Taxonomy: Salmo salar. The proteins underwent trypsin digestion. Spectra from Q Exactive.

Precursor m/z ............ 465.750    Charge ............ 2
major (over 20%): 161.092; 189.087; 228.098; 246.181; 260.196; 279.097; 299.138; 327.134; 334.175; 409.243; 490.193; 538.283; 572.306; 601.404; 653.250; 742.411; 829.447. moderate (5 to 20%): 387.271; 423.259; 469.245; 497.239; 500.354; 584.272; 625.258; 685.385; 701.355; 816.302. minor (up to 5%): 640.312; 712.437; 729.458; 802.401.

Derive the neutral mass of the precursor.
929.485 Da. Working: subtract the proton mass 1.00728 from the m/z, then multiply by 2.

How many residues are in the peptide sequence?
8 residues in total.

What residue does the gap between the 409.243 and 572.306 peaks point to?
The spacing of 163.063 matches tyrosine (Y), whose residue mass is 163.063.

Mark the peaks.
mz,ion
246.181,y2
409.243,y3
572.306,y4
685.385,y5
742.411,y6
829.447,y7
189.087,b2
228.098,b3-H2O
161.092,a2
299.138,internal-YY-CO
327.134,internal-YY
334.175,internal-GLY
497.239,internal-GLYY

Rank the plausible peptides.
* TSGLYYVK: 0.99

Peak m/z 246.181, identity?
m/z: 246.181 | Ion: y2 | Description: the last 2 residues (VK), charge 1+

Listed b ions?
b2.

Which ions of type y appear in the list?
y2, y3, y4, y5, y6 and y7.

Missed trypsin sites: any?
Zero missed sites.